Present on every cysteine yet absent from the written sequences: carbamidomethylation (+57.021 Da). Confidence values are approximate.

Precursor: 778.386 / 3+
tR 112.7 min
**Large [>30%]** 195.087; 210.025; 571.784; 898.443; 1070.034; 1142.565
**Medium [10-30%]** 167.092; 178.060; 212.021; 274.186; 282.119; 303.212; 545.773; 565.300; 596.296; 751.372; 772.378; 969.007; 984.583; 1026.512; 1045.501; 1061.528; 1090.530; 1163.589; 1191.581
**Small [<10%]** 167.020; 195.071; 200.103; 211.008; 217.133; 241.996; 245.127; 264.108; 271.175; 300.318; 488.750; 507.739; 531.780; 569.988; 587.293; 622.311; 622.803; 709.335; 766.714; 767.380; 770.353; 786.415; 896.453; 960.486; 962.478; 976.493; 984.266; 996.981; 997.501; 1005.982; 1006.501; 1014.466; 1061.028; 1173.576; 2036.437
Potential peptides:
- GHSN(deam)GRVPGLNTPFFGEFDRK (0.99)
Modifications: deamidation on N4
Theoretical neutral mass: 2332.1349 Da
Share of listed intensity explained: 64%
Bonds covered: 12 of 20
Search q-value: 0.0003
Order not fixed by the main ion series: G1-H2, G5-V7, P8-L10, G16-E17, F18-D19, R20-K21
Peak assignments: 167.09: a2 | 195.09: b2 | 217.13: int PF-CO | 245.13: int PF | 264.11: b3-H2O | 282.12: b3 | 303.21: y2 | 488.75: b10++ | 545.77: b11++ | 565.30: y4 | 571.78: y9++ | 587.29: b12-H2O++ | 596.30: b12++ | 622.31: y10++ | 709.34: b7 | 751.37: y6 | 772.38: precursor-H2O+++ | 898.44: y7 | 960.49: y17-NH3++ | 969.01: y17++ | 976.49: b10 | 1026.51: y18++ | 1045.50: y8 | 1061.03: y19-H2O++ | 1061.53: y19-NH3++ | 1070.03: y19++ | 1090.53: b11 | 1142.57: y9 | 1163.59: a12 | 1173.58: b12-H2O | 1191.58: b12

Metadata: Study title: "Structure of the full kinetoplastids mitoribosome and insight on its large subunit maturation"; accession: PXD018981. Organisms in this study: Leishmania tarentolae and Trypanosoma cruzi cruzi. Digest: trypsin. The mass spectrometer used for acquisition was Q Exactive.